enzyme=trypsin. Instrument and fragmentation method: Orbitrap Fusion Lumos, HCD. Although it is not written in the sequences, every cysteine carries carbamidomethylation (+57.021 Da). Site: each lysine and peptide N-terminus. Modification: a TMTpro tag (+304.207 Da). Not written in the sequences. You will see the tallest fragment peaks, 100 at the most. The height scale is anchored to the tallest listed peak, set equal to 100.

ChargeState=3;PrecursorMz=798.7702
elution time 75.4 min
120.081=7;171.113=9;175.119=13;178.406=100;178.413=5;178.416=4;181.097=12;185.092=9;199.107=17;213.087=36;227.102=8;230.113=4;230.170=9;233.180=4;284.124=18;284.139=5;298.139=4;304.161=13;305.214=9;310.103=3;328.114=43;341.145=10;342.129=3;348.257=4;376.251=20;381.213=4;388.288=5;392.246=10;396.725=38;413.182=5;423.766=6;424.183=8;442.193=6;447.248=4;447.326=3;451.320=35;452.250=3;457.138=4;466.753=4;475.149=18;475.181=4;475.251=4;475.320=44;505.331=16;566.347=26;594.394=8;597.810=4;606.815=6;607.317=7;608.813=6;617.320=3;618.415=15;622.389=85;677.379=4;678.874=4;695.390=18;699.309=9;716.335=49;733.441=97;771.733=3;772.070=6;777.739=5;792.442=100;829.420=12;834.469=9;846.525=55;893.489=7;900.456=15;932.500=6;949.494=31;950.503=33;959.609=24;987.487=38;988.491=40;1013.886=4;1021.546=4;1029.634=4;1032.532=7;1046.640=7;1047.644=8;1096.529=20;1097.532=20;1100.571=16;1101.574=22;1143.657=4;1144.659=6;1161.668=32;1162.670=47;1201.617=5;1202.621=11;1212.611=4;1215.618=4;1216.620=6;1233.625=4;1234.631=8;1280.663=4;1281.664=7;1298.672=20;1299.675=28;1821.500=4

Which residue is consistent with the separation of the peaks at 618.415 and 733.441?
The gap equals 115.026 and corresponds to aspartate (D), which has a residue mass of 115.027.

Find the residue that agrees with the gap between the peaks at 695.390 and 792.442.
The interval measures 97.052 and matches proline (P), residue mass 97.053.

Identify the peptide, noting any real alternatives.
SLLDIISDPDAGTPEDK
Estimated confidence: 99%

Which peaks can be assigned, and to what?
792.44 y4; 733.44 b4; 846.53 b5; 328.11 int. DPD; 396.73 y4 2+; 451.32 y1; 950.50 y6; 1161.67 b8; 566.35 y2; 959.61 b6; 695.39 y3; 284.12 int. PDA; 505.33 b2; 618.42 b3; 392.25 b1; 341.15 int. PDAG; 305.21 tag ion; 1047.64 b7 iso1; 893.49 y5; 1046.64 b7; 932.50 y6-H2O; 1216.62 y9-H2O iso1; 442.19 int. PDAGT; 1215.62 y9-H2O; 1021.55 y7; 1143.66 b8-H2O; 677.38 y3-H2O; 1233.63 y9; 230.11 int. AGT; 447.25 y5 2+; 466.75 y6-H2O 2+; 617.32 y9 2+; 342.13 int. PED
Apparently also in the isolation window: AVFPDDM[Oxidation]PTLSALPWEER [z=3] - 175.12 y1; 304.16 y2; 475.32 b2; 622.39 b3; 716.34 y5; 829.42 y6; 834.47 b5; 900.46 y7; 949.49 b6; 987.49 y8; 1096.53 b7; 1100.57 y9; 1201.62 y10; 1298.67 y11